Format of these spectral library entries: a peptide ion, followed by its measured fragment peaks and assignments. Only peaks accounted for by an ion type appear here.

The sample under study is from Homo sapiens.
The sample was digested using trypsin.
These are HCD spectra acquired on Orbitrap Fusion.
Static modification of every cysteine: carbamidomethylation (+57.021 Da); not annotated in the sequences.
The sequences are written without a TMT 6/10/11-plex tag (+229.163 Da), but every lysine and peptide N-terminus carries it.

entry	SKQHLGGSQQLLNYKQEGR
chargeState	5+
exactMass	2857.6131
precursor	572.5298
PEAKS
618.849:1000 y8++
470.293:853 b4++
562.307:660 y7++
675.392:624 y9++
691.402:365 b9++
401.763:359 b3++
739.421:353 y10++
755.431:350 b10++
730.908:234 y10-NH3++
627.373:214 b8++
503.957:212 b10+++
461.270:208 b9+++
903.988:193 y14++
618.367:188 b8-H2O++
526.835:173 b5++
583.856:170 b7++
110.071:165 H immonium
232.140:163 y2+
505.285:153 y6++
230.170:140 whole tag
555.346:137 b6++
313.864:135 b4+++
895.475:134 y14-NH3++
389.573:121 b7+++
101.071:121 Q immonium
682.398:119 b9-H2O++
418.586:117 b8+++
794.937:95 y11-NH3++
746.921:78 b10-NH3++
136.076:76 Y immonium
175.119:72 y1+
803.454:71 y11++
370.566:70 b6+++
423.754:69 y5++
553.794:63 y7-NH3++
Conf.: 0.99